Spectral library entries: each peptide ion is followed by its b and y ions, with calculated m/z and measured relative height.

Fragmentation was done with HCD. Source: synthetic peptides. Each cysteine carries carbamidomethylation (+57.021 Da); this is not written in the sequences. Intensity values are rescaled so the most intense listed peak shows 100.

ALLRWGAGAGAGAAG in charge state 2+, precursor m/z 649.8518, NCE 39
1. 147.076   85 y(2)
2. 185.128   28 b(2)
3. 218.114   7 y(3)
4. 275.135   5 y(4)
5. 298.213   4 b(3)
6. 346.172   2 y(5)
7. 384.729   3 b(7)++
8. 413.240   18 b(8)++
9. 448.759   21 b(9)++
10. 454.314   39 b(4)
11. 477.269   41 b(10)++
12. 512.788   5 b(11)++
13. 541.299   9 b(12)++
14. 640.393   9 b(5)
15. 697.414   15 b(6)
16. 768.452   25 b(7)
17. 825.473   50 b(8)
18. 896.510   32 b(9)
19. 953.532   100 b(10)
20. 1001.491   6 y(12)
21. 1024.569   11 b(11)
22. 1081.590   64 b(12)
23. 1114.575   6 y(13)
24. 1152.627   9 b(13)

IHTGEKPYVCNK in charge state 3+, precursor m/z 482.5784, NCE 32
1. 131.081   2 y(2)++
2. 147.113   11 y(1)
3. 251.150   100 b(2)
4. 261.156   17 y(2)
5. 352.198   11 b(3)
6. 382.208   1 b(7)++
7. 390.689   65 y(6)++
8. 409.219   2 b(4)
9. 421.186   40 y(3)
10. 454.737   13 y(7)++
11. 463.740   1 b(8)++
12. 513.274   4 b(9)++
13. 519.258   1 y(8)++
14. 520.255   49 y(4)
15. 538.262   9 b(5)
16. 547.769   16 y(9)++
17. 593.290   1 b(10)++
18. 598.292   84 y(10)++
19. 650.311   3 b(11)++
20. 666.357   5 b(6)
21. 666.822   14 y(11)++
22. 683.318   38 y(5)
23. 780.371   98 y(6)
24. 908.466   7 y(7)
25. 1037.508   2 y(8)
26. 1094.530   4 y(9)

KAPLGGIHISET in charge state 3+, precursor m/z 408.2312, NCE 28
1. 120.066   100 y(1)
2. 200.139   23 b(2)
3. 234.152   1 b(5)++
4. 297.192   15 b(3)
5. 387.735   51 b(8)++
6. 410.276   7 b(4)
7. 444.277   12 b(9)++
8. 449.224   3 y(4)
9. 467.298   2 b(5)
10. 487.793   34 b(10)++
11. 524.319   5 b(6)
12. 552.314   13 b(11)++
13. 637.403   11 b(7)
14. 774.462   16 b(8)

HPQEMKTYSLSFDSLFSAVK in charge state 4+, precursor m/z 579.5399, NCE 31
1. 147.113   17 y(1)
2. 235.119   11 b(2)
3. 246.181   10 y(2)
4. 276.163   5 y(5)++
5. 317.218   9 y(3)
6. 332.705   3 y(6)++
7. 404.250   30 y(4)
8. 492.220   3 b(4)
9. 507.269   3 y(9)++
10. 508.237   4 b(8)++
11. 551.319   100 y(5)
12. 551.753   7 b(9)++
13. 608.295   14 b(10)++
14. 623.261   6 b(5)
15. 651.811   14 b(11)++
16. 664.403   19 y(6)
17. 725.345   4 b(12)++
18. 751.435   29 y(7)
19. 782.859   15 b(13)++
20. 826.375   8 b(14)++
21. 866.462   25 y(8)
22. 1013.530   5 y(9)

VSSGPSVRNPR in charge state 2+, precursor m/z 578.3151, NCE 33
1. 175.119   48 y(1)
2. 187.108   46 b(2)
3. 272.172   44 y(2)
4. 441.749   44 y(8)++
5. 485.265   62 y(9)++
6. 528.781   100 y(10)++
7. 884.458   68 b(9)

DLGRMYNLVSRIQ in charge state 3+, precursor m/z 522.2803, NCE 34
1. 147.076   20 y(1)
2. 229.118   9 b(2)
3. 260.160   8 y(2)
4. 301.685   2 y(5)++
5. 358.227   1 y(6)++
6. 368.676   1 b(6)++
7. 416.262   4 y(3)
8. 425.697   4 b(7)++
9. 442.241   3 b(4)
10. 482.239   4 b(8)++
11. 503.294   100 y(4)
12. 573.281   4 b(5)
13. 602.362   59 y(5)
14. 640.351   1 y(10)++
15. 653.340   2 b(11)++
16. 668.861   51 y(11)++
17. 715.446   10 y(6)
18. 736.345   10 b(6)
19. 829.489   4 y(7)
20. 850.388   38 b(7)
21. 963.472   14 b(8)

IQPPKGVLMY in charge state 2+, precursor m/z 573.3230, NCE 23
1. 182.081   5 y(1)
2. 242.150   55 b(2)
3. 313.122   3 y(2)
4. 339.203   1 b(3)
5. 417.266   1 b(8)++
6. 426.206   1 y(3)
7. 452.752   35 y(8)++
8. 482.786   2 b(9)++
9. 516.781   1 y(9)++
10. 582.296   1 y(5)
11. 710.391   1 y(6)
12. 720.440   1 b(7)
13. 807.443   2 y(7)
14. 833.524   3 b(8)
15. 904.496   100 y(8)
16. 964.565   3 b(9)

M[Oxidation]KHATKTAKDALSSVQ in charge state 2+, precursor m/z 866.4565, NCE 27
1. 147.076   10 y(1)
2. 246.145   6 y(2)
3. 276.138   17 b(2)
4. 333.177   2 y(3)
5. 413.197   4 b(3)
6. 420.209   6 y(4)
7. 484.234   6 b(4)
8. 533.293   3 y(5)
9. 585.281   3 b(5)
10. 604.330   3 y(6)
11. 656.856   16 b(12)++
12. 700.372   16 b(13)++
13. 713.376   3 b(6)
14. 719.357   2 y(7)
15. 728.891   9 y(14)++
16. 743.888   24 b(14)++
17. 793.422   100 b(15)++
18. 847.452   3 y(8)
19. 885.461   4 b(8)
20. 1013.556   5 b(9)
21. 1019.537   5 y(10)
22. 1128.583   5 b(10)
23. 1147.632   4 y(11)
24. 1199.620   4 b(11)
25. 1248.679   10 y(12)
26. 1312.704   9 b(12)
27. 1319.717   8 y(13)
28. 1456.775   9 y(14)
29. 1585.837   3 b(15)